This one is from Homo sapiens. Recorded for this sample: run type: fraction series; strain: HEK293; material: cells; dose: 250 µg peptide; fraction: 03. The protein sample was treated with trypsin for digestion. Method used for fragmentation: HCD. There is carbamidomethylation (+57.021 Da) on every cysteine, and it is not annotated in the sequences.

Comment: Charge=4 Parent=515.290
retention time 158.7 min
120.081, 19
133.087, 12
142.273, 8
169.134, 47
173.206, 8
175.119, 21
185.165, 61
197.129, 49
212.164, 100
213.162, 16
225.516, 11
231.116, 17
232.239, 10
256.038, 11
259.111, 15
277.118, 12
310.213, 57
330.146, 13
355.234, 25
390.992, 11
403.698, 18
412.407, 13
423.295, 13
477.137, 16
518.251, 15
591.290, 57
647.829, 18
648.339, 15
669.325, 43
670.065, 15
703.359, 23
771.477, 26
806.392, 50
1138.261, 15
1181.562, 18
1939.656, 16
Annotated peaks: 175.119 (y_1 +R), 669.325 (y_5), 806.392 (y_6 +H), 403.698 (y_6++), 1181.562 (y_9 +FEV), 591.290 (y_9++), 647.829 (y_10++ +L), 213.162 (b_2 +VI), 310.213 (b_3 +P), 185.165 (a_2), 169.134 (int(PV-CO)), 197.129 (int(PV)), 277.118 (int(FE)), 423.295 (int(IPVL)), 120.081 (imm. F)
Putative peptide: VIPVLLQ[+0.9840]LFEVHEEHVR, 0.80; else VIPVLLQLFEVHEEHVR as its M+1 isotope, 0.10
The extra dalton could be deamidation or an isotope peak.
Organism: Homo sapiens; Observed mass: 2057.131 Da